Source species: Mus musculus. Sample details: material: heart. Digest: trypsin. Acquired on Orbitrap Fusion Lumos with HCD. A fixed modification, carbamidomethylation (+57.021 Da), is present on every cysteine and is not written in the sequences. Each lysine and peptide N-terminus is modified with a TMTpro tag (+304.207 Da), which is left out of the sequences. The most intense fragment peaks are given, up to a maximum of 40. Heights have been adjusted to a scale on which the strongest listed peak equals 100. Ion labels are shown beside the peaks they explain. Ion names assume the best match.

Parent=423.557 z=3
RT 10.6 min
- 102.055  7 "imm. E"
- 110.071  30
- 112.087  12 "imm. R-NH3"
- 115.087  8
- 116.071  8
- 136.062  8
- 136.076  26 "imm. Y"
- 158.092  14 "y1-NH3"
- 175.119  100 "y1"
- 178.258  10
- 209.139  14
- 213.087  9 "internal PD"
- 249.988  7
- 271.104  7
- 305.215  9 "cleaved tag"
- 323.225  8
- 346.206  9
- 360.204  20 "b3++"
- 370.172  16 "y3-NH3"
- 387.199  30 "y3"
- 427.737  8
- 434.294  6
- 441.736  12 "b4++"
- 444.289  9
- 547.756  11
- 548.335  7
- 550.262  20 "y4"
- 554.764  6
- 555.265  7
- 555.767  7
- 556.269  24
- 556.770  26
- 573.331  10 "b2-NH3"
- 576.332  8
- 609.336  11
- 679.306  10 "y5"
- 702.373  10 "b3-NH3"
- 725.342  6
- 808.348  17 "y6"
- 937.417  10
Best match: REEYPDR
Estimated confidence: 99%
Other candidates: nothing close
Monoisotopic mass: 1267.6482 Da
Backbone bonds with an ion: 5 of 6
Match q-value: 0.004
Neutral mass: 1267.649 Da
Peptide ends: one end was not made by the enzyme